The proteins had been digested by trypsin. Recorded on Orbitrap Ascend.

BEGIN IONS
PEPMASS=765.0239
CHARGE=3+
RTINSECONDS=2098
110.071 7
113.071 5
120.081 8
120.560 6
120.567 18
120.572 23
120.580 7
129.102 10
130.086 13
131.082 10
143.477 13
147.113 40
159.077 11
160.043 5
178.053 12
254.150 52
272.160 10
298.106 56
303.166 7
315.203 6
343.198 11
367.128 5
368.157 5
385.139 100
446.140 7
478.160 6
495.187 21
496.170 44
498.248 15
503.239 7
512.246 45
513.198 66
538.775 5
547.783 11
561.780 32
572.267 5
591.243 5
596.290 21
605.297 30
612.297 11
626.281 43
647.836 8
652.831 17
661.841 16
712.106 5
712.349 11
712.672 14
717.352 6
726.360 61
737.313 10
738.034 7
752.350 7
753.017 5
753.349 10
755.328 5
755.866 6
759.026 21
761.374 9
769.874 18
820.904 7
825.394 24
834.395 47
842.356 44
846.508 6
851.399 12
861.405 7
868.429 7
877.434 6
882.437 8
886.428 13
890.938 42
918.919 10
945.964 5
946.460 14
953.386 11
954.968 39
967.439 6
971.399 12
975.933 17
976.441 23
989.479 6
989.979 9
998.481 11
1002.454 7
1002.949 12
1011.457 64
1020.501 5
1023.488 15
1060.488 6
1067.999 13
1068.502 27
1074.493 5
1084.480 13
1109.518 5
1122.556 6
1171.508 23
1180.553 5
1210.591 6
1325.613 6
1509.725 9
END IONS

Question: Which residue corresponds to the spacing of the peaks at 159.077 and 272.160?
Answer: Gap of 113.083 observed, consistent with residue mass 113.084 for leucine or isoleucine (L/I).

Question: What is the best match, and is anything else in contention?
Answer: GTIANDKGEHVSIESEIQSC[Trioxidation]K 90%

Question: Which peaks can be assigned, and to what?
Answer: 110.07 (immonium H); 129.10 (y1-H2O); 130.09 (y1-NH3); 131.08 (a2); 147.11 (y1); 159.08 (b2); 254.15 (b3-H2O); 272.16 (b3); 298.11 (y2); 315.20 (a4); 343.20 (b4); 367.13 (y3-H2O); 385.14 (y3); 495.19 (y4-H2O); 496.17 (y4-NH3); 503.24 (b10-H2O++); 512.25 (b10++); 513.20 (y4); 561.78 (b11++); 572.27 (b6); 596.29 (b12-H2O++); 605.30 (b12++); 626.28 (y5); 652.83 (b13-H2O++); 661.84 (b13++); 717.35 (b14-H2O++); 726.36 (b14++); 737.31 (y6-H2O); 755.33 (y6); 759.03 (p-H2O+++); 769.87 (b15++); 825.39 (b16-H2O++); 834.40 (b16++); 842.36 (y7); 861.41 (y15++); 886.43 (b9); 890.94 (b17++); 918.92 (y16++); 945.96 (b18-H2O++); 946.46 (b18-NH3++); 953.39 (y8-H2O); 954.97 (b18++); 971.40 (y8); 975.93 (y17++); 976.44 (y17++ isotope); 989.48 (b19-H2O++); 989.98 (b19-NH3++); 998.48 (b19++); 1002.45 (y18-H2O++); 1002.95 (y18-NH3++); 1011.46 (y18++); 1023.49 (b10); 1068.00 (y19++); 1068.50 (y19++ isotope); 1084.48 (y9); 1109.52 (y20-H2O++); 1122.56 (b11); 1171.51 (y10)

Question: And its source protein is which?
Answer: Mitotic chromosome and X-chromosome-associated protein mix-1 (mix-1, Q09591), residues 385 to 405.

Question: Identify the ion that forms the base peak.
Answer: The signal at m/z 385.139 is annotated y3: the last 3 residues (SCK), charge 1+.

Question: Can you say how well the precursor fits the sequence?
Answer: Since the calculated m/z is 765.0253, the error works out to -1.8 ppm.

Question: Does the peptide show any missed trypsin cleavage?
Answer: n = 1; after K7.